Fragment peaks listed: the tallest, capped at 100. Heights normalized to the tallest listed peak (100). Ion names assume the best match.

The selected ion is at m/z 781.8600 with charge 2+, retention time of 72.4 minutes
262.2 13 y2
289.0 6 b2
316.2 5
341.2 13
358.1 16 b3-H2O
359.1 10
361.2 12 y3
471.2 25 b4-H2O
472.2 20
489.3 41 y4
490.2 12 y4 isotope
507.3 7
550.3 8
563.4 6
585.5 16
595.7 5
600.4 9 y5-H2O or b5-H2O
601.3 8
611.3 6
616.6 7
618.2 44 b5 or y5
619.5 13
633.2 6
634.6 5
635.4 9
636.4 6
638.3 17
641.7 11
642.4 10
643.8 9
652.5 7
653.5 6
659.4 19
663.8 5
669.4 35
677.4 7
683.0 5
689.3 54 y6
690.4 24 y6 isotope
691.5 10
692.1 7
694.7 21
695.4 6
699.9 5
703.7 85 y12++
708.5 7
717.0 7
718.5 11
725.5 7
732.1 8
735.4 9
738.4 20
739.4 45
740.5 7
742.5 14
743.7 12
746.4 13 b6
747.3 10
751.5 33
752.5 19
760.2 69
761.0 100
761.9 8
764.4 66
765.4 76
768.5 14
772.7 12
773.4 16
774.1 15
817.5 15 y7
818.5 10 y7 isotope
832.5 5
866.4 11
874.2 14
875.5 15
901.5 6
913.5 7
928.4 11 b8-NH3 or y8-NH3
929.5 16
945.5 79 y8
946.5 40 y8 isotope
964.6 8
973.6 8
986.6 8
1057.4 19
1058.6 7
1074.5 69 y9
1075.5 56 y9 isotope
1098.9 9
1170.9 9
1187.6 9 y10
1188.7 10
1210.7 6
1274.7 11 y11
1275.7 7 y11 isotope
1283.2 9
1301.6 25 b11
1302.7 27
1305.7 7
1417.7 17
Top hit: (+43.01)-NMSIEQQAEQVDK
Confidence in the match: 0.85
Alternatives: anything else (confidence 0.15)
Modifications: carbamylation on the N-terminus; Chemical formula: C62H103N19O26S; Calculated monoisotopic mass: 1561.7042 Da; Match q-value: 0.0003; Species: Bacillus subtilis

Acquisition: Sample organism: Bacillus subtilis subsp. subtilis str. 168. The sample: strain: 168 trp+; material: cells; extract: Lys-C digest; method: LTQ Orbitrap Elite, CID. The experiment used CID for fragmentation. MS2 resolution: low (0.5 m/z tolerance).